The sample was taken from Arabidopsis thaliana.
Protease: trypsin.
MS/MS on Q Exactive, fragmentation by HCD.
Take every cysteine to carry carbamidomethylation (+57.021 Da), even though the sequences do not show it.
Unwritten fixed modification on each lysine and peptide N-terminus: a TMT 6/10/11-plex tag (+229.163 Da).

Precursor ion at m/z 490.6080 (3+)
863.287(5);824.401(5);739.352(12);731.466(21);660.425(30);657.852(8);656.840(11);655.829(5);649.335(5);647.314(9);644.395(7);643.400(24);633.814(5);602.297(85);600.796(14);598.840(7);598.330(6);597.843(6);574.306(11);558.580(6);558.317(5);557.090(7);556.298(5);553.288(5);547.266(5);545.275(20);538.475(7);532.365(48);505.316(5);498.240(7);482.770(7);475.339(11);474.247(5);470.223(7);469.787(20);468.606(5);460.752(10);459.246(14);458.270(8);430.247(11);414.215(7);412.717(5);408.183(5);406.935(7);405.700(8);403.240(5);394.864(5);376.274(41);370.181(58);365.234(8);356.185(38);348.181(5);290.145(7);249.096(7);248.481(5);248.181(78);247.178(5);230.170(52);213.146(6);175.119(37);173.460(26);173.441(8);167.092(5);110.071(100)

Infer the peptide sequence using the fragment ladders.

The precursor m/z of 490.6080 at charge 3+ translates to a neutral mass of 1468.802 Da.

y series read C-terminus first; origin at water plus a proton (19.018):
y1 376.274: +357.256 = K(+229.16)
y2 475.339: +99.065 = V
y3 532.365: +57.026 = G
y4 660.425: +128.060 = Q
y5 731.466: +71.041 = A
Spacing between the final y ion and MH+: 738.34 = a gap (residues unknown)

b ladder (N-terminus first), start = proton (1.007):
b2 430.247: +429.240 = a mass that would fit A + E, after taking off the terminal +229.16
b3 545.275: +115.028 = perhaps D
b4 602.297: +57.022 = G
b5 739.352: +137.055 = H

Putting the steps together: [429.240 Da][115.028 Da]GHAQGVK. This is not a full sequence.

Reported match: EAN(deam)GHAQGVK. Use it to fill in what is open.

The gap of 429.240 is (tmt)-EA, calculated 429.243.
The gap of 115.028 is N(deam), calculated 115.027.
Total: 1468.804 Da calculated, 1468.802 Da from the precursor.

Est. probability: 0.99
Peak assignments: 110.07 = imm(H), 230.17 = tag ion, 370.18 = b5++, 376.27 = y1, 405.70 = b6++, 430.25 = b2, 475.34 = y2, 498.24 = b8++, 532.37 = y3, 545.28 = b3, 556.30 = y9++, 574.31 = a4, 602.30 = b4, 643.40 = y4-NH3, 660.43 = y4, 731.47 = y5, 739.35 = b5